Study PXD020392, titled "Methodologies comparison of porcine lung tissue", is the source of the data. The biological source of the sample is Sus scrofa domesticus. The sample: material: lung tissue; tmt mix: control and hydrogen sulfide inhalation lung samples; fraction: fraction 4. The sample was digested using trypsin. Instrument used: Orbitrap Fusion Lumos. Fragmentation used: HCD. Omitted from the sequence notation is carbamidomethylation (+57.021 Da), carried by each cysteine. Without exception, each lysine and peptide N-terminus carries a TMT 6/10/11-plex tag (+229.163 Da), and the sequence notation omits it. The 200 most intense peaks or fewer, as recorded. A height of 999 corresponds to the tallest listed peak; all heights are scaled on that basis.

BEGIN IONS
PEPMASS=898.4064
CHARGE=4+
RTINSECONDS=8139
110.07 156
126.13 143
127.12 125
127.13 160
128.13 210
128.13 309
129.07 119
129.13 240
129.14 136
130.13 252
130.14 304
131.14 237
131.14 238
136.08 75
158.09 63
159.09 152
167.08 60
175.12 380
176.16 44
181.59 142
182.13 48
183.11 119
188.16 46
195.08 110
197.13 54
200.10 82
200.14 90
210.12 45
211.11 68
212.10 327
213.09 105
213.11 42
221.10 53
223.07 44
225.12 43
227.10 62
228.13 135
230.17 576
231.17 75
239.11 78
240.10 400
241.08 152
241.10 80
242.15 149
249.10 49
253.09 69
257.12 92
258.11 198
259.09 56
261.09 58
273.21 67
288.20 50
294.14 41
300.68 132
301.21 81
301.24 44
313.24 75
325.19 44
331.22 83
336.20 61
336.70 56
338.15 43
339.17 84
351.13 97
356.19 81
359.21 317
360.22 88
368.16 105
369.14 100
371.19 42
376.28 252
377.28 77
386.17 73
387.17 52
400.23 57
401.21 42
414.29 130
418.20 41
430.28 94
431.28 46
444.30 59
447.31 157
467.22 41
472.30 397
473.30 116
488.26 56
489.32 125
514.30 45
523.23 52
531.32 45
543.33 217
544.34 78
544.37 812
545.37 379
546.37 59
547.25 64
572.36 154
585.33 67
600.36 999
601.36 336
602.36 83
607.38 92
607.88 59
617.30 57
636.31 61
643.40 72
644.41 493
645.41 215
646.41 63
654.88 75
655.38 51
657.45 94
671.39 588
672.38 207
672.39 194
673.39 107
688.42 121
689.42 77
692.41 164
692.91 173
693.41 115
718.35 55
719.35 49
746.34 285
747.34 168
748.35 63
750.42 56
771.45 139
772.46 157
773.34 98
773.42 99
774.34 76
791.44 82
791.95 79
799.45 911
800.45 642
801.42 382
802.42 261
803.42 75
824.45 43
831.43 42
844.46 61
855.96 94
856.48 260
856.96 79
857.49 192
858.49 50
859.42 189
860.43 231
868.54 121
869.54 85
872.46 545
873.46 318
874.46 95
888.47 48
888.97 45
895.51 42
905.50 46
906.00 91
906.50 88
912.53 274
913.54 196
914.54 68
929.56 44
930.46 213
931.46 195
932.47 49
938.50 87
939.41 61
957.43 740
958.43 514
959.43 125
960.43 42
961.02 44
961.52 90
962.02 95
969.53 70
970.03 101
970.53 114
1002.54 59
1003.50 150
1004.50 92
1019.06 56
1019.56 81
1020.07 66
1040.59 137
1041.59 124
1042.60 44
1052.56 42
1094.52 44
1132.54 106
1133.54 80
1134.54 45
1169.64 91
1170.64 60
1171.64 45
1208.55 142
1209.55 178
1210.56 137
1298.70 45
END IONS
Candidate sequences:
#1 ALEEEAMEQVGQAEHLEEEHDPSPEEQDR - 0.90
Molecular formula: C145[13C]4H229N40[15N]O60S; Theoretical neutral mass: 3589.5954 Da; Precursor mass error: +0.3 ppm; Share of listed intensity explained: 30%; Bonds covered: 13 of 28; Precursor neutral mass: 3589.596 Da
Identified fragments:
110.07,imm H
126.13,reporter
127.12,reporter
127.13,reporter
128.13,reporter
128.13,reporter
129.13,reporter
129.14,reporter
130.13,reporter
130.14,reporter
131.14,reporter
131.14,reporter
158.09,y(1)-NH3
175.12,y(1)
230.17,tag ion
231.17,tag ion iso1
273.21,a(1)
301.21,b(1)
414.29,b(2)
418.20,y(3)
543.33,b(3)
544.34,b(3) iso1
547.25,y(4)
672.38,b(4)
673.39,b(4) iso1
773.34,y(6)
773.42,a(5)
774.34,y(6) iso1
801.42,b(5)
802.42,b(5) iso1
803.42,b(5) iso2
844.46,a(6)
872.46,b(6)
873.46,b(6) iso1
874.46,b(6) iso2
939.41,y(8)-H2O
957.43,y(8)
958.43,y(8) iso1
959.43,y(8) iso2
960.43,y(8) iso3
1003.50,b(7)
1004.50,b(7) iso1
1132.54,b(8)
1133.54,b(8) iso1
1134.54,b(8) iso2
Apparently also in the isolation window: ELQAQLQEQQVQVEM(ox)DM(ox)SKPDLTAALR (4+, m/z 898.22): y(2) 288.20, y(4) 430.28, b(2) 472.30, y(5) 531.32, b(3) 600.36, y(6) 644.41, b(4) 671.39, b(5) 799.45, y(8) 856.48, b(6) 912.53, b(7) 1040.59, b(8) 1169.64